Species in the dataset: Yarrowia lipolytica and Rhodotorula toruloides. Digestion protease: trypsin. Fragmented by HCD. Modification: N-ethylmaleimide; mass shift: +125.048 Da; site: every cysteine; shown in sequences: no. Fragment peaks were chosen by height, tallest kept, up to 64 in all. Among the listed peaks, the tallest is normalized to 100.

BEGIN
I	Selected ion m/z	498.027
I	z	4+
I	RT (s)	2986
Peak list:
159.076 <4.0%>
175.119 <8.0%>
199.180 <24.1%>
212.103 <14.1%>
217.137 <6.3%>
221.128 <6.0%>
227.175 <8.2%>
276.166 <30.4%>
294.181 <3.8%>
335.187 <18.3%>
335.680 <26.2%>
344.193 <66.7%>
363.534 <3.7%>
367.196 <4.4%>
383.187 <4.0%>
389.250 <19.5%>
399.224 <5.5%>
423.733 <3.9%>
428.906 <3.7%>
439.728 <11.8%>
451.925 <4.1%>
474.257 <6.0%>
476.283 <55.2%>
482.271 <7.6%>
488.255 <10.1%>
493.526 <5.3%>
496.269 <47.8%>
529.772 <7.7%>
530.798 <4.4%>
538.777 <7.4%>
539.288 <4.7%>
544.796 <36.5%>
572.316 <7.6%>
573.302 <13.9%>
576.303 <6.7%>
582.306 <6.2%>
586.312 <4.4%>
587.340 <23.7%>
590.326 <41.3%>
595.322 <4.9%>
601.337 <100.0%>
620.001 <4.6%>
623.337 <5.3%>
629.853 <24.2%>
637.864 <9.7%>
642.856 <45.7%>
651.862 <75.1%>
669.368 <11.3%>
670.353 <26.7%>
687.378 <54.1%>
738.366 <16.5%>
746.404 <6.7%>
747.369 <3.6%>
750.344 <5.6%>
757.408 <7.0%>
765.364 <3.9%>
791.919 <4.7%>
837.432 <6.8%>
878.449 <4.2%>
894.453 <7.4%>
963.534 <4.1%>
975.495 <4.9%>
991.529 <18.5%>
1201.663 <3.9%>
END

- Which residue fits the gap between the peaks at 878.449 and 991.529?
  Taking the difference yields 113.080, in agreement with leucine or isoleucine (L/I), residue mass 113.084.

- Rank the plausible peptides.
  {"LIEHNDRIPLTPNSLTR": "secure, 99%"}

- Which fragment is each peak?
  601.337 is b10^2; 651.862 is b11^2; 344.193 is y6^2; 476.283 is y4; 687.378 is y6; 496.269 is b8^2; 642.856 is b11-18^2; 590.326 is y5; 544.796 is b9^2; 276.166 is y2; 670.353 is y6-17; 335.680 is y6-17^2; 199.180 is a2; 389.250 is y3; 991.529 is b8; 335.187 is y6-18^2; 212.103 is PN internal; 573.302 is y5-17; 439.728 is b7^2; 669.368 is y6-18; 227.175 is b2; 175.119 is y1; 482.271 is DRIP internal; 572.316 is y5-18; 757.408 is b13^2; 493.526 is p-18^4; 791.919 is b14-18^2; 878.449 is b7; 963.534 is a8; 1201.663 is b10; 363.534 is b9^3